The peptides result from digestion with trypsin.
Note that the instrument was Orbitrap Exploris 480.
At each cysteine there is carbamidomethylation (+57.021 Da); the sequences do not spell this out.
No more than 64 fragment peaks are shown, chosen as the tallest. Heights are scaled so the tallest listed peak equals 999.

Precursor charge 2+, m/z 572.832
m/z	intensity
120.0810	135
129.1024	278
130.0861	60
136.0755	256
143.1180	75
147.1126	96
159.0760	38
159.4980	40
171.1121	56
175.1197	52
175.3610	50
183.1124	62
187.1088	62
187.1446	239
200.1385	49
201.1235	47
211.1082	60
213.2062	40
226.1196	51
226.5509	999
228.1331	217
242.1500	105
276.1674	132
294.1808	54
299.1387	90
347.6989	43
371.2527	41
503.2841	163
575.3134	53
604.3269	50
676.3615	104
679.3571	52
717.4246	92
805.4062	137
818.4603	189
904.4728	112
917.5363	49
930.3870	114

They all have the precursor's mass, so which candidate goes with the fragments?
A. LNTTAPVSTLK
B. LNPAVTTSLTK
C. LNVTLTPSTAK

Result: C, LNVTLTPSTAK.

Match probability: 99%
Peak assignments:
mz,ion
129.1024,y1-H2O+
130.0861,y1-NH3+
147.1126,y1+
200.1385,a2+
201.1235,y2-NH3+
211.1082,b2-NH3+
228.1331,b2+
503.2841,y5+
604.3269,y6+
717.4246,y7+
818.4603,y8+
917.5363,y9+